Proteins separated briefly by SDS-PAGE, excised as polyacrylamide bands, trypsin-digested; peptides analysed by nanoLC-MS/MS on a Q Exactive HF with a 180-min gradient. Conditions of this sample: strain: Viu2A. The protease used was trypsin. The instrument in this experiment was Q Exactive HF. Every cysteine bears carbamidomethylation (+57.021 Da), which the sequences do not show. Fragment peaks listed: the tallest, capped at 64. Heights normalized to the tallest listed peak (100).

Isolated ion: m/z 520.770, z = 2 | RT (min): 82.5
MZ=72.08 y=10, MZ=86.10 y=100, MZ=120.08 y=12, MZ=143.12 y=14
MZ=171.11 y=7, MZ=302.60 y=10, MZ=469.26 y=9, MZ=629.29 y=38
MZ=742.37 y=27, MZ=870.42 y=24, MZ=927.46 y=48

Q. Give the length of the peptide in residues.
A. The peptide is 8 residues long.

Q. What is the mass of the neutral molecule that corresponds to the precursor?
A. Neutral mass: 1039.525 Da; formula: (m/z − 1.00728) × 2.

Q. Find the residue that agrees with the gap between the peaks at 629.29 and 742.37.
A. The residue mass of leucine or isoleucine (L/I) is 113.08, which matches the gap of 113.08.

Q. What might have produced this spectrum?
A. {"IGQLCFFR": 0.99}

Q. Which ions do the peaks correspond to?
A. imm(L/I) 86.10; y7+ 927.46; y4+ 629.29; y5+ 742.37; y6+ 870.42; a2+ 143.12; imm(F) 120.08; y3+ 469.26; b2+ 171.11

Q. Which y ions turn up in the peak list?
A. y3, y4, y5, y6 and y7.

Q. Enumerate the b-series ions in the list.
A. b2.

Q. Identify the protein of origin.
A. dCTP deaminase, dUMP-forming (dcd, A0A4Y4B928, Microbacterium maritypicum), residues 146 to 153.